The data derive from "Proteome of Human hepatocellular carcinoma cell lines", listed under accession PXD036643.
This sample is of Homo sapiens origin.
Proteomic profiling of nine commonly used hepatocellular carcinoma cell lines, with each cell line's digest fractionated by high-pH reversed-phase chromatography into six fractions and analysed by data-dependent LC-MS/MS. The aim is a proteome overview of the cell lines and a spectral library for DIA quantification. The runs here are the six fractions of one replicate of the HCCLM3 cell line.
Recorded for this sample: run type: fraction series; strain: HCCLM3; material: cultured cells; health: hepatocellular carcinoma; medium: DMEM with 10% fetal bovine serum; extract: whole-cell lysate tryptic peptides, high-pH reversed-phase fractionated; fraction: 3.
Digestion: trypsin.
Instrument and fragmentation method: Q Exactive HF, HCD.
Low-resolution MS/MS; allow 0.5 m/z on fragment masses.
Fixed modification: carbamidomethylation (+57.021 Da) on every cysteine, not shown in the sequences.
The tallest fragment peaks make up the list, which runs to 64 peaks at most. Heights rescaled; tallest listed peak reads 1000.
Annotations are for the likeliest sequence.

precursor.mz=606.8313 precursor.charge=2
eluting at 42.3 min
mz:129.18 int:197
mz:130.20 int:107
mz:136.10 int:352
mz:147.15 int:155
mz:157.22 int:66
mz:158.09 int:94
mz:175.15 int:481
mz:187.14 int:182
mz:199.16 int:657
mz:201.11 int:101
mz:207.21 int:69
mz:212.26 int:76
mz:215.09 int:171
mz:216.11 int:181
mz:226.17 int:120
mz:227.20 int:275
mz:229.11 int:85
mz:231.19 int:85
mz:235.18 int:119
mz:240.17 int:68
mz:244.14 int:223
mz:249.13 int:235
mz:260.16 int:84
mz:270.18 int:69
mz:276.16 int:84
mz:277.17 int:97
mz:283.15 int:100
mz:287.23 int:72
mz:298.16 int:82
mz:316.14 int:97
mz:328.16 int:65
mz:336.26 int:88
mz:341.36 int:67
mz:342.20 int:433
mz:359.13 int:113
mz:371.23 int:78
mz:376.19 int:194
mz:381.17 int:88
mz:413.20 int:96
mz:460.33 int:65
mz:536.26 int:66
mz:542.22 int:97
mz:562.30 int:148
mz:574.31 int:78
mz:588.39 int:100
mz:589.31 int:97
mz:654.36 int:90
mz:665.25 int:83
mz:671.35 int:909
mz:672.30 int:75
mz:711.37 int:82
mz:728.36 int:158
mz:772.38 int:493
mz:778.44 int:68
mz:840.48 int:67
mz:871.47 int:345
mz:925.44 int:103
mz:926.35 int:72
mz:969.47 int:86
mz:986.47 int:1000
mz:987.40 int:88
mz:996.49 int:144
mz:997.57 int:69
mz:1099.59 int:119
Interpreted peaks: 175.15 y1, 460.33 y4, 574.31 y5, 671.35 y6, 336.26 y6++, 772.38 y7, 871.47 y8, 986.47 y9, 1099.59 y10, 227.20 b2, 342.20 b3, 542.22 b5, 157.22 y1-H2O, 158.09 y1-NH3, 371.23 y3-H2O, 654.36 y6-NH3, 969.47 y9-NH3, 199.16 a2, 413.20 a4, 672.30 y6 13C, 987.40 y9 13C
Call: LLDVTPNAVDR [99%]
Molecular formula: C52H89N15O18
Theoretical neutral mass: 1211.6510 Da
Error: -2.4 ppm
Explained intensity: 53%
Organism: Homo sapiens
Residues whose order the peaks leave open: A8-D10